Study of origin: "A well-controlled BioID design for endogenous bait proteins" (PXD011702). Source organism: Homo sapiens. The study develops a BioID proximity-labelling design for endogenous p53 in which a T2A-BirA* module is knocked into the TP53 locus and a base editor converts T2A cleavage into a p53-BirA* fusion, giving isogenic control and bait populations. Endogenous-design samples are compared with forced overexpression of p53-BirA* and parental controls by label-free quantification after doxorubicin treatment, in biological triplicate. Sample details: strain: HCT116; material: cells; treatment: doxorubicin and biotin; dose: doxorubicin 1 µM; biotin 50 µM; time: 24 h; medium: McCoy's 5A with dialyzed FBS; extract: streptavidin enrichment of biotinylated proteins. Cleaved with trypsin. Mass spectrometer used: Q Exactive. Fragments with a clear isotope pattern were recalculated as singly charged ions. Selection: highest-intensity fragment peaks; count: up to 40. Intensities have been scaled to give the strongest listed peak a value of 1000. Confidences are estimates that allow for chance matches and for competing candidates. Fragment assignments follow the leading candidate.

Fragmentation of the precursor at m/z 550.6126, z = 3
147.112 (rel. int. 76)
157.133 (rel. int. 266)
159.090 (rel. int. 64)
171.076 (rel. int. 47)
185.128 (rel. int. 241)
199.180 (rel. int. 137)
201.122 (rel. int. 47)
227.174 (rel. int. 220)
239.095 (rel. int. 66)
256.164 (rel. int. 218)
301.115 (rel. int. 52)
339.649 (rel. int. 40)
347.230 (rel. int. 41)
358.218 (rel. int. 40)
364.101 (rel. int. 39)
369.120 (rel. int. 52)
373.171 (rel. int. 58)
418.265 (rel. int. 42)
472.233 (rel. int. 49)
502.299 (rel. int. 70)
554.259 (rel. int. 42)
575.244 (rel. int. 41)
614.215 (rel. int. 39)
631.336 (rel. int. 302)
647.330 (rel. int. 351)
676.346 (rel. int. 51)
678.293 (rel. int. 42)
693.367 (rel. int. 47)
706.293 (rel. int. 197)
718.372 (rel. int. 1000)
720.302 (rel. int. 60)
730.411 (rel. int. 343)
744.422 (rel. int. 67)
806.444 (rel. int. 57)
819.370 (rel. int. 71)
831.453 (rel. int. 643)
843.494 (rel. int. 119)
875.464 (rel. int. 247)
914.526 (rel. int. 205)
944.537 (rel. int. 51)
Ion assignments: y1 +K (147.112), y3 +TV (347.230), y4 +A (418.265), y6 +ND (647.330), y7 +A (718.372), y8 +I (831.453), y9 +I (944.537), b5 (472.233), b6 +C (575.244), b7 +M (706.293), b8 +I (819.370), y4-NH3++ (201.122), a7 (678.293), internal-IA-CO (157.133), internal-IA (185.128), internal-II-CO (199.180), internal-II (227.174), internal-AND (301.115), internal-ECM (364.101), internal-SGVE (373.171)
ID: VSGVECMIIANDATVK (99%)
Formula: C69H120N18O24S2
Calculated mass: 1648.8164 Da
Error: -0.3 ppm
Explained intensity: 63%
Observed mass: 1648.816 Da